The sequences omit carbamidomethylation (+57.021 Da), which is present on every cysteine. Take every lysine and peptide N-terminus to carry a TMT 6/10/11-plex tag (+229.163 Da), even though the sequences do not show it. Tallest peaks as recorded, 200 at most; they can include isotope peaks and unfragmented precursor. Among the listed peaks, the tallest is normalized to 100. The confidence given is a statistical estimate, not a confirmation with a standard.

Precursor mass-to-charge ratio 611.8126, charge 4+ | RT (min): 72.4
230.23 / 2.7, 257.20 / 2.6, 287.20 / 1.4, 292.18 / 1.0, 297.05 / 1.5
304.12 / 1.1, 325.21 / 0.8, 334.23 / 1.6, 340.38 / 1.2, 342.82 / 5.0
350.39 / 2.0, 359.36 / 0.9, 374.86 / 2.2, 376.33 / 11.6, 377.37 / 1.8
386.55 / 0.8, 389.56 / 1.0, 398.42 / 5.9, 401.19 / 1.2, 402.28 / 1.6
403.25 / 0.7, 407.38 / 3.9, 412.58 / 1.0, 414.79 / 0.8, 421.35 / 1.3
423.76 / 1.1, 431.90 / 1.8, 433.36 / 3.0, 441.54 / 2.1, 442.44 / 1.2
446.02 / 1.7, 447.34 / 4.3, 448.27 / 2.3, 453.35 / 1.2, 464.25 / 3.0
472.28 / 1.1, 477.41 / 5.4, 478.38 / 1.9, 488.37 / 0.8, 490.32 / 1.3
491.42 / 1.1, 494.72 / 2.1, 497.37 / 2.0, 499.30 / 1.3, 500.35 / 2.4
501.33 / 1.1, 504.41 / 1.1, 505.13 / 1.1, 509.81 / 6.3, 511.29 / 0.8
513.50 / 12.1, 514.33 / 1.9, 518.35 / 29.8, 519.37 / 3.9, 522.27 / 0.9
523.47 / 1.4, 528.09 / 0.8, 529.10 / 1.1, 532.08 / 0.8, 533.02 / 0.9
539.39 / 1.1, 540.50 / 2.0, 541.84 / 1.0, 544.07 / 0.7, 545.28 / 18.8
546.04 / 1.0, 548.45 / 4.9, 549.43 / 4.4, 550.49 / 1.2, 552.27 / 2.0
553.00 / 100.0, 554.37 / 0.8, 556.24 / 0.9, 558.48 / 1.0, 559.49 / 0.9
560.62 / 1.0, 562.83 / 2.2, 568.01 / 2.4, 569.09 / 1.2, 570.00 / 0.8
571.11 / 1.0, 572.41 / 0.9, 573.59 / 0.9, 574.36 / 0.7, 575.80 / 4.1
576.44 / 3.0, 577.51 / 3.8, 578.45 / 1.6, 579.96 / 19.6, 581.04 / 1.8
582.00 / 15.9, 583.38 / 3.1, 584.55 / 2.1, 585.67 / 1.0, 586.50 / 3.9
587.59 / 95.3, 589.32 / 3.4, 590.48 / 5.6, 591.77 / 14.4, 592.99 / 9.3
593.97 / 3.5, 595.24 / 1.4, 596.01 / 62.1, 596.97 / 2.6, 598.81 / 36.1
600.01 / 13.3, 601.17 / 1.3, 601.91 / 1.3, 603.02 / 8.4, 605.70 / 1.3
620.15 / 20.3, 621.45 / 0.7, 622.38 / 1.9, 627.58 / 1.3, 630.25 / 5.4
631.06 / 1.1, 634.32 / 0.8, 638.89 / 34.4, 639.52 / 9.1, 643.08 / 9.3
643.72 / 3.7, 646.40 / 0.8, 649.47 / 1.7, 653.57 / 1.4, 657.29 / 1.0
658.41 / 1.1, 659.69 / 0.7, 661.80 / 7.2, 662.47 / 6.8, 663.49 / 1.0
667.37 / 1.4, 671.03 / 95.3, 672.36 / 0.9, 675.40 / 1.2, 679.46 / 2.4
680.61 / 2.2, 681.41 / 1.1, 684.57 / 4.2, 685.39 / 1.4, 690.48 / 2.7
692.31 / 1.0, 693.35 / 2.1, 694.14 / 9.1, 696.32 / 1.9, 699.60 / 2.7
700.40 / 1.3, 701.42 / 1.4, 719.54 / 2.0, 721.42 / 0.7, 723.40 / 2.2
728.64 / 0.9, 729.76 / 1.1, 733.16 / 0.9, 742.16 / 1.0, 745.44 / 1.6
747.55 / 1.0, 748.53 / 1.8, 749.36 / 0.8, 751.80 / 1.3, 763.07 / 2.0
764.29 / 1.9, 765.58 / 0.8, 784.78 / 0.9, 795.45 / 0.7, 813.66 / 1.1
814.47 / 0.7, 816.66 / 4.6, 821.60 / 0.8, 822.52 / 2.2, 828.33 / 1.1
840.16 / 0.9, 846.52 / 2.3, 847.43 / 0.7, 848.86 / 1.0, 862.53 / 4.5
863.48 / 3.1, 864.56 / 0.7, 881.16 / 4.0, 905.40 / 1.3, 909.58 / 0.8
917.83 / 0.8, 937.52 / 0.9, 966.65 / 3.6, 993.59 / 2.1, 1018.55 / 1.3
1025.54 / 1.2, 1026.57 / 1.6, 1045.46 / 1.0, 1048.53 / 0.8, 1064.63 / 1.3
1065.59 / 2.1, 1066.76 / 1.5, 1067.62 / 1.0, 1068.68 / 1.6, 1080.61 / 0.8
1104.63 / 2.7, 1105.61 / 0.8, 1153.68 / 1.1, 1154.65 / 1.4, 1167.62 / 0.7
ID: LEDFRVDPPM[+15.9949]GEEGNHK - 98%
PTMs: oxidation on M10
Elemental formula: C100[13C]8H168N26[15N]2O34S
Theoretical neutral mass: 2443.2208 Da
Precursor error: +0.2 ppm
Intensity explained: 38%
Bonds covered: 6 of 16
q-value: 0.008
Species: Homo sapiens
Precursor neutral mass: 2443.221 Da
Order not fixed by the main ion series: L1-D3, F4-D7, P8-E12, G14-N15
Peak identities: y1 376.33 | y1 isotope 377.37 | y2 513.50 | y2 isotope 514.33 | b7++ 553.00 | b3 587.59 | y14+++ 620.15 | y10++ 671.03 | y4 684.57 | y4 isotope 685.39 | b12++ 816.66 | b13++ 881.16 | b15++ 966.65 | b7 1104.63 | b7 isotope 1105.61

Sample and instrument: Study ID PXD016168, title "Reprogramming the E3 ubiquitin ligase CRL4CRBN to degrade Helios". The sample comes from Homo sapiens. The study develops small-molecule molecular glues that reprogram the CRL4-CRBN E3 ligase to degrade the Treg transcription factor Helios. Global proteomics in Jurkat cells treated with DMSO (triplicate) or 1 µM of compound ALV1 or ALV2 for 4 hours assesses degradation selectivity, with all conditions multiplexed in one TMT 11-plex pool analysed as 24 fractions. Sample conditions: run type: fraction series; strain: Jurkat; material: cells; health: T-cell acute lymphoblastic leukemia cell line; time: 4 hours; tmt channels: vehicle (DMSO) x3, ALV1 1 µM, ALV2 1 µM; fraction: 21. The proteins had been digested by trypsin. Data were collected with CID fragmentation on Orbitrap Fusion Lumos. MS2 resolution: low (0.5 m/z tolerance).